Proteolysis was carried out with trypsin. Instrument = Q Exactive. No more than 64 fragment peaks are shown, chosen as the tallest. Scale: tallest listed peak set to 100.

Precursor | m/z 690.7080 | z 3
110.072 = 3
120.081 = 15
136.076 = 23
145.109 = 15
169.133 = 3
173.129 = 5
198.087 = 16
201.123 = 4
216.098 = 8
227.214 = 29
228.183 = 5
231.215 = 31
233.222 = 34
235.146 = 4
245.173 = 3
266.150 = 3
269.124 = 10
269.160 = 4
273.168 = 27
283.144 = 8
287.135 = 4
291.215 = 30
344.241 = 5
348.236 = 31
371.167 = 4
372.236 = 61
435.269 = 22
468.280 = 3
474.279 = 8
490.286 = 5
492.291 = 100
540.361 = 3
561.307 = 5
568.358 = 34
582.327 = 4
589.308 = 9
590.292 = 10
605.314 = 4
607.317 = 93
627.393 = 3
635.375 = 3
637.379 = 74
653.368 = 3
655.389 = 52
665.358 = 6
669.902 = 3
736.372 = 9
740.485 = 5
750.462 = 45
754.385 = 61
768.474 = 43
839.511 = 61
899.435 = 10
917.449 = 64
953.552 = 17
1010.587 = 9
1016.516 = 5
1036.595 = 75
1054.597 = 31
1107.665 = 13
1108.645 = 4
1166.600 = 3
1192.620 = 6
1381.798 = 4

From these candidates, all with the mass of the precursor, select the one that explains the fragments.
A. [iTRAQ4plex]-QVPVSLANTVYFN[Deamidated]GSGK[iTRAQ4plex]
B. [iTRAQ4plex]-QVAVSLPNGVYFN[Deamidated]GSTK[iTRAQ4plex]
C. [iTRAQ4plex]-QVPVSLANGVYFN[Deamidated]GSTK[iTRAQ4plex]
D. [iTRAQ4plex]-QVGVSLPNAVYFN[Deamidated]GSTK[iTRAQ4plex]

A; [iTRAQ4plex]-QVPVSLANTVYFN[Deamidated]GSGK[iTRAQ4plex].

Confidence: 0.99
Annotation:
| m/z | ion |
|---|---|
| 120.081 | imm(F) |
| 136.076 | imm(Y) |
| 145.109 | cleaved tag |
| 173.129 | SL-CO internal |
| 198.087 | NT-H2O internal |
| 201.123 | SL internal |
| 216.098 | NT internal |
| 245.173 | a1 |
| 269.124 | ANT-H2O internal |
| 273.168 | b1 |
| 287.135 | ANT internal |
| 291.215 | y1 |
| 344.241 | a2 |
| 348.236 | y2 |
| 372.236 | b2 |
| 435.269 | y3 |
| 468.280 | PVSLA internal |
| 474.279 | y4-H2O |
| 492.291 | y4 |
| 540.361 | a4 |
| 568.358 | b4 |
| 582.327 | PVSLAN internal |
| 589.308 | y5-H2O |
| 590.292 | y5-NH3 |
| 607.317 | y5 |
| 627.393 | a5 |
| 637.379 | b5-H2O |
| 655.389 | b5 |
| 736.372 | y6-H2O |
| 750.462 | b6-H2O |
| 754.385 | y6 |
| 768.474 | b6 |
| 839.511 | b7 |
| 899.435 | y7-H2O |
| 917.449 | y7 |
| 953.552 | b8 |
| 1016.516 | y8 |
| 1036.595 | b9-H2O |
| 1054.597 | b9 |